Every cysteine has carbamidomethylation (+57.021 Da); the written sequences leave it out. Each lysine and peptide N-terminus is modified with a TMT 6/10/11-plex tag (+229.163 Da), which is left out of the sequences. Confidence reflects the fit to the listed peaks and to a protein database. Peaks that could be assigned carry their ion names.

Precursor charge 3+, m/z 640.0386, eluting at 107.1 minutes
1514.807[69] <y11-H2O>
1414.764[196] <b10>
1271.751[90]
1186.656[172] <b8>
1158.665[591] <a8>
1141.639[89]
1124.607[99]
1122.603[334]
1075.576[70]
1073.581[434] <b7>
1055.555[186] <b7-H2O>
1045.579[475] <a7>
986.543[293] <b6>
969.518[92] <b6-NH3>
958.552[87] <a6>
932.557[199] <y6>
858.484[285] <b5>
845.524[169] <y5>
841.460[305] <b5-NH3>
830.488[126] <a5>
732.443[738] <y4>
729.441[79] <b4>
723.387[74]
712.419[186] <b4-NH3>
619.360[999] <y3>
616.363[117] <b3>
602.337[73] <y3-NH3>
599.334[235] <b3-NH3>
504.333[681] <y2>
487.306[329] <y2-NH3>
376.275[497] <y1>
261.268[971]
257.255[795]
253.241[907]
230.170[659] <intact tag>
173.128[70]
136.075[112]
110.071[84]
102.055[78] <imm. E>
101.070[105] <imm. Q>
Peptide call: RTELEQSLLDQK, probability 99%
Formula: C77[13C]8H146N20[15N]2O27; Precursor error: +0.1 ppm; Explained intensity: 70%; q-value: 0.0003; Taxon: Mytilus galloprovincialis

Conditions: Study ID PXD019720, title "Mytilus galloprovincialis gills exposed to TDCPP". Sample origin: Mytilus galloprovincialis. Recorded for this sample: run type: fraction series; material: gills; mixed conditions: control, solvent control (acetone) and TDCPP 10 µg/L at 7 and 28 days; extract: high pH reversed-phase peptide fraction; fraction: fraction 4. The digest was prepared with trypsin. For these measurements the instrument was LTQ Orbitrap Elite.